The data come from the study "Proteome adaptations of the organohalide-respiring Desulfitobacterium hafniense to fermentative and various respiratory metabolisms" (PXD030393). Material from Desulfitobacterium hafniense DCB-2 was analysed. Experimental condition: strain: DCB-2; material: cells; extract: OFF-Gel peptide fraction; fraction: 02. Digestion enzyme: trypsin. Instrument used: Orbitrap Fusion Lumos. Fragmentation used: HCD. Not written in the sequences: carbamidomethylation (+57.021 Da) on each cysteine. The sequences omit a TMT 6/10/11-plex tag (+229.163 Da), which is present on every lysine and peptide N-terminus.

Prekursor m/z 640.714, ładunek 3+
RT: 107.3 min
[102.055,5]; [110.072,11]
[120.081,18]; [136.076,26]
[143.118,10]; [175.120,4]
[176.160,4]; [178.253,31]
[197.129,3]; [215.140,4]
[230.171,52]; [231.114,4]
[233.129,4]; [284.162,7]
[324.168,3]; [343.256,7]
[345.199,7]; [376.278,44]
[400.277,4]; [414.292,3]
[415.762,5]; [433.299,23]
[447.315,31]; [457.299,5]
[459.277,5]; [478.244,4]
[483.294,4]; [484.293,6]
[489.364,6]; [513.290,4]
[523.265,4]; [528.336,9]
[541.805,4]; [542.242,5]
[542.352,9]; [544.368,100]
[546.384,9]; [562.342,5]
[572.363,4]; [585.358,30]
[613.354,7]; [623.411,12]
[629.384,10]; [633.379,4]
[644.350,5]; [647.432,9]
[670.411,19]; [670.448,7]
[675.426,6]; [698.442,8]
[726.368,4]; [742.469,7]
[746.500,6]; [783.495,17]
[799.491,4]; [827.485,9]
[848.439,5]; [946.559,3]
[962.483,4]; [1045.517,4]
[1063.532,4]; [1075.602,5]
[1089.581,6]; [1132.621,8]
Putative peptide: LAQQLYEGIELGK (confident)
Modified residues: only the fixed ones
Formula: C82[13C]8H148N18[15N]2O25
Protein match: DNA topoisomerase 1 (topA, B8FRH3)
Protein positions: 277-289
Termini: one end was not made by the enzyme
Order taken from the database: none
Assigned peaks: 376.278 -> y1 +K, 433.299 -> y2 +G, 546.384 -> y3 +L, 675.426 -> y4 +E, 343.256 -> b1 +L, 414.292 -> b2 +A, 542.352 -> b3 +Q, 670.411 -> b4 +Q, 783.495 -> b5 +L, 946.559 -> b6 +Y, 1075.602 -> b7 +E, 1132.621 -> b8 +G, 102.055 -> imm E, 136.076 -> imm Y, 230.171 -> whole tag